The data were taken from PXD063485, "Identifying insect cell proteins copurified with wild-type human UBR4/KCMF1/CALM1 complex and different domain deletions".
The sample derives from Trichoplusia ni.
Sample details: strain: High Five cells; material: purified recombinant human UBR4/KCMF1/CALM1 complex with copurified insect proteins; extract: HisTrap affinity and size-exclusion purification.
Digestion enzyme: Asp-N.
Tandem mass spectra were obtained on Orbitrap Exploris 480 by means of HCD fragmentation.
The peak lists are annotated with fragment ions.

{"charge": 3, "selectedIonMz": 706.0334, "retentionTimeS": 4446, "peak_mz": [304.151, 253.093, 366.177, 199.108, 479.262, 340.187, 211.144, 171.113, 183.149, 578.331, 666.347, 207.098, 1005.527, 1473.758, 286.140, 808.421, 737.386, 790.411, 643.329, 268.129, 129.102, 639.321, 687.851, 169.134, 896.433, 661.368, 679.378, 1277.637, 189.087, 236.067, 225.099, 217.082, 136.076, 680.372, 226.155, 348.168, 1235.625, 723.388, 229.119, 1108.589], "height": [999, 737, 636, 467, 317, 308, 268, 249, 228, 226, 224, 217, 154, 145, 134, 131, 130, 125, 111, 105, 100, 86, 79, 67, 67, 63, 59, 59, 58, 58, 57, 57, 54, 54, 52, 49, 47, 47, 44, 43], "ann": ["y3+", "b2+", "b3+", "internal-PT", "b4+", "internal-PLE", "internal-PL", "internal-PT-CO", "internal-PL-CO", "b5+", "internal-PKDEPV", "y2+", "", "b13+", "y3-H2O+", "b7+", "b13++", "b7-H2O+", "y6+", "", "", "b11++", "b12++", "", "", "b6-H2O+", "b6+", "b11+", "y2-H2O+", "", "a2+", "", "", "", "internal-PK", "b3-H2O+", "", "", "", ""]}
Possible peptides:
1. DHILVTEPKDEPVPLEPTS, probability 0.99
Share of listed intensity explained: 87%
Bonds covered: 11 of 18
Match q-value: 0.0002
Order taken from the database: D1-H2, P8-E11, P14-E16, T18-S19